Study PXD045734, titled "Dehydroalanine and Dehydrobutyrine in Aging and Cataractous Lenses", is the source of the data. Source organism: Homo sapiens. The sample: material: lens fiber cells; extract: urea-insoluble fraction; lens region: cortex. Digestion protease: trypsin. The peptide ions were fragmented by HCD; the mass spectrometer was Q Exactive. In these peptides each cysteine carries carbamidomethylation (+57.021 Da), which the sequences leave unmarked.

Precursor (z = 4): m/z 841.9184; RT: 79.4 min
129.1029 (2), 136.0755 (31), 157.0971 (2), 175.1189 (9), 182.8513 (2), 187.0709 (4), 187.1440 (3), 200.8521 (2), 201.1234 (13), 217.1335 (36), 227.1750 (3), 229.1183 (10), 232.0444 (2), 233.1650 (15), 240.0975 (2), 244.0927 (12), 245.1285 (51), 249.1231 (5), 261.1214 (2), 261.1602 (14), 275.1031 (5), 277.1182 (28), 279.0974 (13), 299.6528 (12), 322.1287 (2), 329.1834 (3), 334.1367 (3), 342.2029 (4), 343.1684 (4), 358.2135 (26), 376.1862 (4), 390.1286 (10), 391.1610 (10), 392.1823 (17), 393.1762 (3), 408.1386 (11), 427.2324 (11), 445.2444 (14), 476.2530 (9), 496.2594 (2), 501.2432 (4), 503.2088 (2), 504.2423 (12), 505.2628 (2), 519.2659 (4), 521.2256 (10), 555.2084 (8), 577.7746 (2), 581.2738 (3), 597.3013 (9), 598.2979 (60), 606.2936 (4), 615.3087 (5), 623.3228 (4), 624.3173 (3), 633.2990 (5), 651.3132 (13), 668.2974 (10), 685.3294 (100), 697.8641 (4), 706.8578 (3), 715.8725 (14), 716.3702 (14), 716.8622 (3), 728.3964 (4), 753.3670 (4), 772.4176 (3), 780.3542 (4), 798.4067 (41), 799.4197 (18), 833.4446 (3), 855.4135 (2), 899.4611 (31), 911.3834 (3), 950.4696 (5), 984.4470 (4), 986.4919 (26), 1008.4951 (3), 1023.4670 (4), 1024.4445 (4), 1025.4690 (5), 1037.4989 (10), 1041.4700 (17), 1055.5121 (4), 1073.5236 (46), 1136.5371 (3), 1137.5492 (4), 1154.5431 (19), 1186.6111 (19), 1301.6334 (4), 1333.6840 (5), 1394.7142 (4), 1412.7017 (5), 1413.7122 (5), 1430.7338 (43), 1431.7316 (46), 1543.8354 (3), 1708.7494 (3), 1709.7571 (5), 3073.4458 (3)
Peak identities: y1 = 175.1189 | y3 = 501.2432 | y4 = 598.2979 | y4++ = 299.6528 | y5 = 685.3294 | y5++ = 343.1684 | y6 = 798.4067 | y7 = 899.4611 | y8 = 986.4919 | y9 = 1073.5236 | y10 = 1186.6111 | y11 = 1333.6840 | y12 = 1430.7338 | y12++ = 715.8725 | y13++ = 772.4176 | b2 = 261.1602 | b3 = 376.1862 | b4 = 504.2423 | b5 = 651.3132 | b7 = 855.4135 | b8 = 984.4470 | b9 = 1041.4700 | b10 = 1154.5431 | b11 = 1301.6334 | b14 = 1708.7494 | y4-NH3 = 581.2738 | y5-NH3 = 668.2974 | y9-H2O = 1055.5121 | y12-NH3 = 1413.7122 | y12-H2O++ = 706.8578 | b5-H2O = 633.2990 | b9-H2O = 1023.4670 | b9-NH3 = 1024.4445 | b10-H2O = 1136.5371 | a2 = 233.1650 | a4 = 476.2530 | a5 = 623.3228 | internal-GE = 187.0709 | internal-LS = 201.1234 | internal-PF-CO = 217.1335 | internal-LL = 227.1750 | internal-DL = 229.1183 | internal-DQ = 244.0927 | internal-PF = 245.1285 | internal-FE-CO = 249.1231 | internal-PY = 261.1214 | internal-FE = 277.1182 | internal-YD = 279.0974 | internal-FGE = 334.1367 | internal-DLL = 342.2029 | internal-LPF = 358.2135 | internal-EYD-H2O = 390.1286 | internal-FDQ = 391.1610 | internal-YDL = 392.1823 | internal-EYD = 408.1386 | internal-PFLS = 445.2444 | internal-YDLL = 505.2628 | internal-EYDL = 521.2256 | internal-FEYD = 555.2084 | Y immonium = 136.0755 | y12++ M+1 = 716.3702 | y12 M+1 = 1431.7316 | b14 M+1 = 1709.7571
Match: LFDQFFGEGLFEYDLLPFLSSTISPYYR
Confidence: secure, 99%
Modifications: none | Formula: C164H226N32O45 | Intensity explained: 86% | Bond coverage: 22 of 27 | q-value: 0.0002 | Source protein: Alpha-crystallin A chain (CRYAA, P02489) | Protein positions: 22-49